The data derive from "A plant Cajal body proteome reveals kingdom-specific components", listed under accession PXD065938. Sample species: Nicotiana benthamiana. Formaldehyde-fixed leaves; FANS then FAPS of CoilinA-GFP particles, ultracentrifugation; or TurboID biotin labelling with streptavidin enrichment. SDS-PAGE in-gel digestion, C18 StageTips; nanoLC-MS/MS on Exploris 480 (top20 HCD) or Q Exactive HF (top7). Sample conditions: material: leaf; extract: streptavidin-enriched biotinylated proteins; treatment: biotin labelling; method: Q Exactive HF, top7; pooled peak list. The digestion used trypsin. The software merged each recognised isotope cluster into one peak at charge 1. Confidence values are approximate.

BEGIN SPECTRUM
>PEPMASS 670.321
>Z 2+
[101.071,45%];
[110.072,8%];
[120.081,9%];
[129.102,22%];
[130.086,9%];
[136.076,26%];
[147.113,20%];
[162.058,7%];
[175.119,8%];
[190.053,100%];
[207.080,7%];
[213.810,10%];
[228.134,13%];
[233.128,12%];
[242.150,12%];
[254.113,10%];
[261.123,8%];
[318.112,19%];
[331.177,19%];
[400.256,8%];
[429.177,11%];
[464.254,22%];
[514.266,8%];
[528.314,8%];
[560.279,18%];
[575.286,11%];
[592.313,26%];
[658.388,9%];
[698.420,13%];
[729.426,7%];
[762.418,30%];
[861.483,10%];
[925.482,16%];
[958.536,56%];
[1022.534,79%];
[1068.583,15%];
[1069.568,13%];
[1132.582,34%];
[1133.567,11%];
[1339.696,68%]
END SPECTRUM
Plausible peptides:
#1 (+42.01)-M(+15.99)QPYGIQGM(+15.99)LK	near certain
Modifications: acetylation on the N-terminus, oxidation on M1 and oxidation on M9; Elemental formula: C58H94N14O18S2; Explained intensity: 69%; Backbone bonds with an ion: 7 of 10; Measured neutral mass: 1338.627 Da; Residues the ladder does not order: G5-I6, G8-L10
Matched peaks:
  101.071 imm(Q)
  129.102 y1-18
  130.086 y1-17
  136.076 imm(Y)
  147.113 y1
  162.058 a1
  190.053 b1
  233.128 internal PY-28
  242.150 internal IQ
  254.113 b2-64
  261.123 internal PY
  318.112 b2
  400.256 y4-64
  464.254 y4
  528.314 y5-64
  575.286 y5-17
  592.313 y5
  698.420 y7-64
  762.418 y7
  861.483 y8-64
  925.482 y8
  958.536 y9-64
  1022.534 y9
  1133.567 y10-17